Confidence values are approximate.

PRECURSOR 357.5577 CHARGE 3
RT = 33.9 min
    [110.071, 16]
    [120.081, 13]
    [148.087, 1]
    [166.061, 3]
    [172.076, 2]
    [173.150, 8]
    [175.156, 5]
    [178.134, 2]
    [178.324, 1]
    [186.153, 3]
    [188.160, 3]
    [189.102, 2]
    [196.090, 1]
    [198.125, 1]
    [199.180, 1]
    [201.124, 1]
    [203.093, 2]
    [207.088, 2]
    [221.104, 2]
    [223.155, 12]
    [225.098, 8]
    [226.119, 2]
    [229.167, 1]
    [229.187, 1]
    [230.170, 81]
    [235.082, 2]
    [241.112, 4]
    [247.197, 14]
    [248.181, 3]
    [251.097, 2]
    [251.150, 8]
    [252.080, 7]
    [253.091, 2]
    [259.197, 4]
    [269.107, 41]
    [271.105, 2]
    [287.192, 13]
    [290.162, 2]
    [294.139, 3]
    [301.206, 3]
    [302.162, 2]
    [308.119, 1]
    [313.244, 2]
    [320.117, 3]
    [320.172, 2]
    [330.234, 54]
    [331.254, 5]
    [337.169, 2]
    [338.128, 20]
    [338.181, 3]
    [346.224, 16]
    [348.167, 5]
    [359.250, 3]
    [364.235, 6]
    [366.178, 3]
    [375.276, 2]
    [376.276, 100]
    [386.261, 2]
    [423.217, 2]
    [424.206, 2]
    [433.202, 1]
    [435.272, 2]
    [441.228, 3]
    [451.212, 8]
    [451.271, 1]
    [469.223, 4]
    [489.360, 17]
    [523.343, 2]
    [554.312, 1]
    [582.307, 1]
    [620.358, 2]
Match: MHSLLIK[TMT6plex] [0.95]
Formula: C46[13C]4H88N11[15N]O11S; Monoisotopic mass: 1069.6521 Da; Precursor error: -0.8 ppm; Share of listed intensity explained: 55%; Bonds covered: 4 of 6; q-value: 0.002; Protein: Coatomer subunit alpha (COPA, P53621); Taxon: Homo sapiens; Measured neutral mass: 1069.651 Da
Fragment annotation: {"376.276": "y1", "489.360": "y2", "269.107": "b2", "469.223": "b4", "582.307": "b5", "359.250": "y1-NH3", "251.097": "b2-H2O", "338.128": "b3-H2O", "451.212": "b4-H2O", "241.112": "a2", "441.228": "a4", "554.312": "a5", "320.172": "int. HSL-H2O", "338.181": "int. HSL", "110.071": "imm. H", "230.170": "cleaved tag"}

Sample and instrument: The sample comes from Homo sapiens. Experimental condition: material: cultured cells. Proteolysis was carried out with trypsin. Fragmentation was carried out by HCD, with Orbitrap Fusion Lumos as the instrument.